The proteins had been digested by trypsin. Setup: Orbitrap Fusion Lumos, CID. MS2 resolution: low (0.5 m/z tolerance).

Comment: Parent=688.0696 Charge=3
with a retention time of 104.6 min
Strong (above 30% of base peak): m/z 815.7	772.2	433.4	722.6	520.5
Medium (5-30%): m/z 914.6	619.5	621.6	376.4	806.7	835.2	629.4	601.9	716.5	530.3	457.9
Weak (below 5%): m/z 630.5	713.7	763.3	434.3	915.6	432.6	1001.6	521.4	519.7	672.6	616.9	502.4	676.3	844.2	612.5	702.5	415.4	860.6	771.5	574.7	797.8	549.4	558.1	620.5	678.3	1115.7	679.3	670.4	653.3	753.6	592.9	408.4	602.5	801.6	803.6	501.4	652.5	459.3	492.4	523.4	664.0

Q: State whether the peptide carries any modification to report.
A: Yes - a TMT 6/10/11-plex tag on the N-terminus and a TMT 6/10/11-plex tag on K17.

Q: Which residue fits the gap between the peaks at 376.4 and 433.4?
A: A gap of 57.0 fits glycine (G), residue mass 57.0.

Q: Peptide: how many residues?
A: It has 17 residues.

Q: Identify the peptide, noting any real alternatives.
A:
1) (+229.16)-AATTQLVSNSGLAVSGK(+229.16) (high)

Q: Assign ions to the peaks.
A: 376.4 = y_1, 433.4 = y_2, 434.3 = y_2 M+1, 502.4 = y_3-18, 520.5 = y_3, 521.4 = y_3 M+1, 601.9 = b_10(2+), 619.5 = y_4, 620.5 = y_4 M+1, 621.6 = b_11-18(2+), 722.6 = b_13(2+), 772.2 = b_14(2+), 806.7 = b_15-18(2+), 815.7 = b_15(2+) or b_6, 835.2 = b_16-18(2+), 844.2 = b_16(2+), 914.6 = b_7, 915.6 = b_7 M+1, 1001.6 = b_8